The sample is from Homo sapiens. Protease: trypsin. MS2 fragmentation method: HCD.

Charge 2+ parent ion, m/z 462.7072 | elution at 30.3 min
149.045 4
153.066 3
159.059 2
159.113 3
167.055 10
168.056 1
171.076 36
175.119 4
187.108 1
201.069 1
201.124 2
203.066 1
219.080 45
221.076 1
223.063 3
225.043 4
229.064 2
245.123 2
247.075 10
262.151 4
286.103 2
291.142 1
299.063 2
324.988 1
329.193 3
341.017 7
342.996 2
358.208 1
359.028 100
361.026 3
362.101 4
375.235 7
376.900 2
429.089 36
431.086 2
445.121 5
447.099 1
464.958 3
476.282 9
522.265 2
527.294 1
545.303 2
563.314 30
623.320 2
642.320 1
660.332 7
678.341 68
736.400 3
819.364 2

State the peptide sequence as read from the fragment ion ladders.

Precursor at m/z 462.7072 and 2+, hence neutral mass 923.400 Da.

Reading from the C-terminal end, the y series starts at water plus a proton (19.018):
y1 175.119: +156.101 = R
y2 262.151: +87.032 = S
y3 375.235: +113.084 = L/I
y4 476.282: +101.047 = T
y5 563.314: +87.032 = S
y6 678.341: +115.027 = D
MH+ - last y ion: 246.07 = possibly D + M

b ladder as read from the N-terminus, with a proton (1.007) as the base:
b2 247.075: +246.068 = possibly D + M
b3 362.101: +115.026 = D

Sequence with mass gaps: <246.068>DSTLSR. L stands for leucine or isoleucine, which have the same mass.

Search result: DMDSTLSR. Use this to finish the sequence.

Gap 246.068 -> DM (246.067)
The whole peptide comes to 923.402 Da, against 923.400 measured.

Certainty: firm, 99%
Identified fragments: 175.119: y1 | 262.151: y2 | 375.235: y3 | 476.282: y4 | 563.314: y5 | 678.341: y6 | 247.075: b2 | 362.101: b3 | 245.123: y2-NH3 | 358.208: y3-NH3 | 545.303: y5-H2O | 660.332: y6-H2O | 229.064: b2-H2O | 219.080: a2 | 201.124: internal-LS | 203.066: internal-DS